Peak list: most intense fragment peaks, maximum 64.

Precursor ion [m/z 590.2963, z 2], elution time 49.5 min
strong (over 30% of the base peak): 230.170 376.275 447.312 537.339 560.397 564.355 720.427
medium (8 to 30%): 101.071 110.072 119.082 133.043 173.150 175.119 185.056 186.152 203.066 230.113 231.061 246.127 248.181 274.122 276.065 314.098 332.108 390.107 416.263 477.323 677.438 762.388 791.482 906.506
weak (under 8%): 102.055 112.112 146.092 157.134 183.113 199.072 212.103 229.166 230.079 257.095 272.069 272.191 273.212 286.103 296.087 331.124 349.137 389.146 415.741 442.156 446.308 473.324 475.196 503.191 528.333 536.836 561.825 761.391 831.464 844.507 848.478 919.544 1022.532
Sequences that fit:
#1 DDTQC[Carbamidomethyl]LAK[TMT6plex]: 99%
Modifications: carbamidomethylation on C5 and a TMT 6/10/11-plex tag on K8 | Molecular formula: C45[13C]4H83N12[15N]O18S | Theoretical neutral mass: 1178.5804 Da | Precursor error: -2.0 ppm | Explained intensity: 48% | Bond coverage: 6 of 7 | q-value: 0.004 | Neutral mass: 1178.578 Da | Order taken from the database: none
Fragment assignments: 376.275 = y1, 447.312 = y2, 560.397 = y3, 720.427 = y4, 848.478 = y5, 231.061 = b2, 332.108 = b3, 831.464 = y5-NH3, 314.098 = b3-H2O, 442.156 = b4-H2O, 203.066 = a2, 101.071 = imm(Q), 133.043 = imm(C(cam)), 230.170 = cleaved tag

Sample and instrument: The material is from Canis lupus familiaris. Experimental condition: material: cerebrospinal fluid; multiplexed groups: intervertebral disc herniation and healthy control, with pooled internal standard. Proteolysis was carried out with trypsin. MS/MS acquired on Q Exactive Plus.